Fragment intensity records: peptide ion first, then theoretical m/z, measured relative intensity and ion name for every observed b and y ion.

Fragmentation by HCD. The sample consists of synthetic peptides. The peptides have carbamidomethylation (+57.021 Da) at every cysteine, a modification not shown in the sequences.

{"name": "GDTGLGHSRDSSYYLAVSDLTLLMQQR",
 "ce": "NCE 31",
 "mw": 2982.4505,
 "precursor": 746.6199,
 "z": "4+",
 "masses": [175.119, 281.642, 303.178, 338.184, 394.726, 431.236, 441.215, 444.209, 560.925, 562.277, 585.760, 667.292, 675.361, 732.678, 748.824, 788.445, 805.366, 840.884, 881.422, 889.492, 890.418, 933.935, 991.448, 1002.576, 1047.990, 1098.514, 1117.603, 1204.635],
 "heights": [12, 1, 13, 5, 2, 31, 1, 2, 7, 100, 2, 15, 96, 19, 37, 42, 55, 98, 6, 40, 41, 12, 55, 2, 10, 10, 2, 7],
 "ann": ["y1", "y4++", "y2", "y5++", "y6++", "y3", "b9++", "b5", "b16+++", "y4", "b12++", "b13++", "y5", "b21+++", "b14++", "y6", "b15++", "b16++", "b9", "y7", "b17++", "b18++", "b19++", "y8", "b20++", "b21++", "y9", "y10"]}

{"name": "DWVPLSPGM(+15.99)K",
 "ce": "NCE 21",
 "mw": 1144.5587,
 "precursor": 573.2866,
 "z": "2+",
 "masses": [302.114, 373.199, 401.182, 422.733, 448.222, 498.235, 535.254, 611.319, 648.339, 698.351, 745.391, 844.460],
 "heights": [54, 12, 33, 6, 3, 1, 2, 1, 1, 1, 100, 10],
 "ann": ["b2", "y7++", "b3", "y8++", "y4", "b4", "y5", "b5", "y6", "b6", "y7", "y8"]}

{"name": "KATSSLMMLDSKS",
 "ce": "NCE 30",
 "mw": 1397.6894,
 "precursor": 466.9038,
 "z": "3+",
 "masses": [106.050, 200.139, 234.145, 275.148, 321.177, 340.668, 406.188, 436.204, 475.251, 549.288, 588.335, 680.328, 719.376, 811.369, 850.416],
 "heights": [52, 29, 15, 9, 36, 7, 4, 51, 30, 76, 100, 64, 67, 18, 23],
 "ann": ["y1", "b2", "y2", "y5++", "y3", "y6++", "y7++", "y4", "b5", "y5", "b6", "y6", "b7", "y7", "b8"]}

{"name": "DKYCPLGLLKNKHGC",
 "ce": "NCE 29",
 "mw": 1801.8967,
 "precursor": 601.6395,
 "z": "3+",
 "masses": [179.048, 236.070, 244.129, 284.115, 308.137, 372.185, 373.129, 389.184, 407.193, 417.694, 428.727, 474.236, 485.269, 501.224, 513.779, 567.223, 570.321, 615.267, 618.848, 651.847, 664.276, 698.863, 715.895, 743.362, 777.360, 780.395, 784.424, 812.935, 834.381, 856.446, 947.466, 969.530, 1026.551, 1060.550, 1139.635, 1188.645, 1236.688],
 "heights": [14, 17, 24, 1, 1, 9, 22, 11, 15, 2, 8, 1, 2, 4, 7, 9, 3, 19, 66, 1, 2, 66, 7, 22, 2, 100, 4, 5, 8, 11, 8, 3, 8, 4, 2, 2, 10],
 "ann": ["y1", "y2", "b2", "b4++", "y5++", "y6++", "y3", "b6++", "b3", "b7++", "y7++", "b8++", "y8++", "y4", "y9++", "b4", "y10++", "y5", "y11++", "b11++", "b5", "y12++", "b12++", "y6", "b6", "y13++", "b13++", "b14++", "b7", "y7", "b8", "y8", "y9", "b9", "y10", "b10", "y11"]}

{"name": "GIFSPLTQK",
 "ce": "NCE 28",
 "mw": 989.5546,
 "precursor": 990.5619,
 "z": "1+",
 "masses": [376.219, 405.213, 586.356, 615.350, 673.388, 716.398, 820.456, 844.456],
 "heights": [36, 12, 100, 14, 40, 17, 27, 12],
 "ann": ["y3", "b4", "y5", "b6", "y6", "b7", "y7", "b8"]}

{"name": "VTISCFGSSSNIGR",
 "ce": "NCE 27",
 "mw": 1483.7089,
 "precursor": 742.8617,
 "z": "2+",
 "masses": [175.119, 201.123, 232.140, 314.207, 345.224, 401.239, 459.267, 542.746, 546.299, 586.262, 633.331, 642.804, 693.328, 708.339, 720.363, 777.385, 924.453, 1084.484, 1171.516, 1253.583, 1284.600, 1385.648],
 "heights": [5, 29, 21, 5, 4, 9, 6, 9, 11, 14, 17, 16, 7, 3, 20, 86, 70, 48, 100, 5, 22, 4],
 "ann": ["y1", "b2", "y2", "b3", "y3", "b4", "y4", "y10++", "y5", "y11++", "y6", "y12++", "y13++", "b6", "y7", "y8", "y9", "y10", "y11", "b12", "y12", "y13"]}

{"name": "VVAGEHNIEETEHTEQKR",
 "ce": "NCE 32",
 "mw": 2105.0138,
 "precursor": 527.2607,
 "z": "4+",
 "masses": [175.119, 199.144, 399.714, 456.245, 550.933, 560.315, 579.281, 612.954, 636.633, 643.802, 661.363, 669.656, 700.344, 757.366, 798.422, 825.895],
 "heights": [13, 17, 10, 5, 14, 6, 4, 9, 100, 6, 8, 28, 6, 11, 3, 4],
 "ann": ["y1", "b2", "y6++", "b5", "y13+++", "y4", "y9++", "y15+++", "y16+++", "y10++", "y5", "y17+++", "y11++", "y12++", "y6", "y13++"]}

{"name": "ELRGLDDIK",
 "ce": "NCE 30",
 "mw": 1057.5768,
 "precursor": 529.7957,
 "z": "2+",
 "masses": [147.113, 260.197, 375.224, 399.235, 400.201, 456.257, 465.274, 490.251, 569.341, 603.335, 660.356, 684.367, 799.394, 912.479],
 "heights": [29, 51, 4, 2, 1, 1, 7, 1, 1, 1, 2, 10, 100, 15],
 "ann": ["y1", "y2", "y3", "b3", "b7++", "b4", "y8++", "y4", "b5", "y5", "y6", "b6", "b7", "b8"]}

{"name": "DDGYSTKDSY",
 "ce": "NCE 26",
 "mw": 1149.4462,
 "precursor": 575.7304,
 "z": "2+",
 "masses": [182.081, 231.061, 269.113, 288.083, 384.140, 451.146, 460.703, 485.193, 512.235, 518.217, 538.178, 613.283, 639.226, 700.315, 767.321, 863.378, 882.348, 920.400, 969.380],
 "heights": [23, 36, 7, 42, 2, 9, 1, 1, 12, 1, 3, 21, 1, 100, 1, 15, 9, 35, 20],
 "ann": ["y1", "b2", "y2", "b3", "y3", "b4", "y8++", "b9++", "y4", "y9++", "b5", "y5", "b6", "y6", "b7", "y7", "b8", "y8", "b9"]}

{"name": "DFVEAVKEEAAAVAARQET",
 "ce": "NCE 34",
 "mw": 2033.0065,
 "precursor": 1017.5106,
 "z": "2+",
 "masses": [120.066, 263.103, 362.171, 491.214, 533.268, 562.251, 604.305, 661.319, 675.342, 687.355, 736.889, 772.407, 774.410, 829.431, 836.929, 845.448, 886.463, 893.460, 916.485, 918.457, 957.981, 959.997, 987.522, 1047.499, 1116.564, 1118.536, 1245.607, 1260.611, 1373.702, 1472.770, 1543.807],
 "heights": [2, 100, 67, 58, 10, 80, 15, 15, 35, 23, 6, 9, 22, 5, 8, 32, 7, 2, 32, 16, 7, 6, 36, 6, 35, 4, 49, 2, 42, 9, 5],
 "ann": ["y1", "b2", "b3", "b4", "y4", "b5", "y5", "b6", "y6", "y13++", "y14++", "y15++", "y7", "b16++", "y16++", "y8", "y17++", "b17++", "y9", "b8", "b18++", "y18++", "y10", "b9", "y11", "b10", "y12", "b12", "y13", "y14", "y15"]}

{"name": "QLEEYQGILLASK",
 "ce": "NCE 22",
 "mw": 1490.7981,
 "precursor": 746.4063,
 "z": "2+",
 "masses": [147.113, 234.145, 242.150, 305.182, 371.193, 415.261, 418.266, 496.792, 500.235, 531.350, 561.314, 625.835, 644.434, 663.298, 682.377, 701.456, 791.357, 829.514, 848.378, 961.463, 992.578, 1074.547, 1121.620, 1187.631, 1250.663, 1258.668, 1345.700, 1363.747],
 "heights": [9, 45, 50, 59, 22, 1, 40, 6, 16, 64, 7, 8, 11, 13, 4, 100, 11, 74, 2, 10, 68, 9, 42, 8, 72, 6, 1, 3],
 "ann": ["y1", "y2", "b2", "y3", "b3", "y8++", "y4", "y9++", "b4", "y5", "y10++", "y11++", "y6", "b5", "y12++", "y7", "b6", "y8", "b7", "b8", "y9", "b9", "y10", "b10", "y11", "b11", "b12", "y12"]}

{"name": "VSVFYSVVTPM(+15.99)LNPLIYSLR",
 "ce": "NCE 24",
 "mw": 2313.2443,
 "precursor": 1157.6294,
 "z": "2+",
 "masses": [175.119, 375.235, 538.298, 782.408, 861.519, 881.477, 941.511, 982.524, 1332.734, 1433.782, 1532.850, 1631.919],
 "heights": [6, 6, 19, 10, 11, 10, 7, 16, 100, 59, 30, 9],
 "ann": ["y1", "y3", "y4", "b7", "y7", "b8", "y16++", "b9", "y11", "y12", "y13", "y14"]}

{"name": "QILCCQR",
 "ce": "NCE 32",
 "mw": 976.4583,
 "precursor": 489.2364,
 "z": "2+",
 "masses": [175.119, 242.150, 303.178, 312.123, 355.234, 368.665, 463.208, 623.239, 736.323, 849.407],
 "heights": [24, 9, 7, 13, 4, 14, 30, 72, 100, 5],
 "ann": ["y1", "b2", "y2", "y4++", "b3", "y5++", "y3", "y4", "y5", "y6"]}

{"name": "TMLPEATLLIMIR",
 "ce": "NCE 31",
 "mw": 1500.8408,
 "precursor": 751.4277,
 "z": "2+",
 "masses": [175.119, 233.095, 288.203, 346.180, 419.243, 532.328, 578.842, 635.384, 645.412, 758.496, 859.543, 930.581, 1059.623, 1156.676, 1269.760],
 "heights": [12, 49, 2, 8, 4, 4, 43, 11, 14, 16, 20, 25, 17, 100, 4],
 "ann": ["y1", "b2", "y2", "b3", "y3", "y4", "y10++", "y11++", "y5", "y6", "y7", "y8", "y9", "y10", "y11"]}